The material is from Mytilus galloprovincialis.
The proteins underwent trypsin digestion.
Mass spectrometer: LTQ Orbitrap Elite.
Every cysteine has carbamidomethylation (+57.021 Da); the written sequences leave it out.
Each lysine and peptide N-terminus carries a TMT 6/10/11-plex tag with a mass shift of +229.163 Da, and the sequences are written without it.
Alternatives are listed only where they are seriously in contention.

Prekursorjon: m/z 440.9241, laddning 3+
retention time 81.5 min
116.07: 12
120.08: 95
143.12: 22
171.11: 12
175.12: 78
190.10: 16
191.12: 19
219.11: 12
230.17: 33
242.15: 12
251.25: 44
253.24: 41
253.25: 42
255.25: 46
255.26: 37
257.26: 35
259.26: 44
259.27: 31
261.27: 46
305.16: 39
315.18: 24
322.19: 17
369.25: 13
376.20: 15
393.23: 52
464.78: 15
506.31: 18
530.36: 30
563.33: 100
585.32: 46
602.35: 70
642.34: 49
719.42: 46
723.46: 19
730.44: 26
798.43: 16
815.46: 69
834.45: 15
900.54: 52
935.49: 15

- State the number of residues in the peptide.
  Number of residues: 10.

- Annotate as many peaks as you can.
  120.08 [Imm-F], 143.12 [int GL-CO], 171.11 [int GL], 175.12 [y1], 191.12 [int AF-CO], 219.11 [int AF], 230.17 [cleaved tag], 242.15 [int GLA], 305.16 [y2-NH3], 322.19 [y2], 376.20 [y3-NH3], 393.23 [y3], 464.78 [b7++], 506.31 [y4], 563.33 [y5], 585.32 [b3-NH3], 602.35 [b3], 642.34 [b4-NH3], 719.42 [y7], 798.43 [b6-NH3], 815.46 [b6], 834.45 [y8], 935.49 [y9]

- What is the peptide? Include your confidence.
  * RTDGVGLAFR | secure

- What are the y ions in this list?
  y1, y2, y3, y4, y5, y7, y8 and y9.

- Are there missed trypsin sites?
  Uncut after R1; total 1.

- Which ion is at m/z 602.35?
  That's b3 at m/z 602.35, in other words the first 3 residues (RTD), charge 1+.